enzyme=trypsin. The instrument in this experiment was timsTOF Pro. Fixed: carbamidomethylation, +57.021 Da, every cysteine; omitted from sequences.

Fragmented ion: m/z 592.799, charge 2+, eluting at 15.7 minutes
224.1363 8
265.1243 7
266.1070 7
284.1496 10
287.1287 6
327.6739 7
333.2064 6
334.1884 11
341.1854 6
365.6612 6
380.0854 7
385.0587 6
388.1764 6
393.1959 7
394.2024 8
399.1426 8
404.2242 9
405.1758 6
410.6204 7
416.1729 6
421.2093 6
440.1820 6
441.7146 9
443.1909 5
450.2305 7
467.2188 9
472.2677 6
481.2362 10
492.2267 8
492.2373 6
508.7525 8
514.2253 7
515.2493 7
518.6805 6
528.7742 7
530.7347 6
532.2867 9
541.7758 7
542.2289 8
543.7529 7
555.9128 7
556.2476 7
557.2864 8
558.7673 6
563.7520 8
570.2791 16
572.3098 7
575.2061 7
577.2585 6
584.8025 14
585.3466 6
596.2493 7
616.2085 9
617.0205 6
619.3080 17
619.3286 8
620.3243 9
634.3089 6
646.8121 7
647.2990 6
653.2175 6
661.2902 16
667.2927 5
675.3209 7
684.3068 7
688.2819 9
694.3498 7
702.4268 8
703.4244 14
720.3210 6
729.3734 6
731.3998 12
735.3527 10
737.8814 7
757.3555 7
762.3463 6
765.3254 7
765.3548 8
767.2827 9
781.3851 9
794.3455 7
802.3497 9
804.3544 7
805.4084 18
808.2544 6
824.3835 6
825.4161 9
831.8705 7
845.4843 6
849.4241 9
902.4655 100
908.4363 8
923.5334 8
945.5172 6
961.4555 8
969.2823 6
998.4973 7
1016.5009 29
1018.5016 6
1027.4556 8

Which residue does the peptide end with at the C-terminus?
Lysine [K].

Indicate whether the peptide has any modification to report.
No reportable modification.

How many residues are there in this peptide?
Residue count: 11.

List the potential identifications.
APNPSVSQAWK
Match confidence: 99%

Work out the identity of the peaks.
265.1243 = b3-H2O | 266.1070 = b3-NH3 | 394.2024 = y7-H2O++ | 404.2242 = y3 | 467.2188 = b5 | 508.7525 = y9++ | 515.2493 = y4-NH3 | 532.2867 = y4 | 557.2864 = y10++ | 570.2791 = int PSVSQA | 619.3286 = y5 | 781.3851 = b8 | 805.4084 = y7 | 902.4655 = y8 | 998.4973 = y9-H2O | 1016.5009 = y9

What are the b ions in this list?
b5 and b8.

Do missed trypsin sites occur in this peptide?
No missed cleavages.

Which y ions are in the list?
y3, y4, y5, y7, y8, y9 and y10.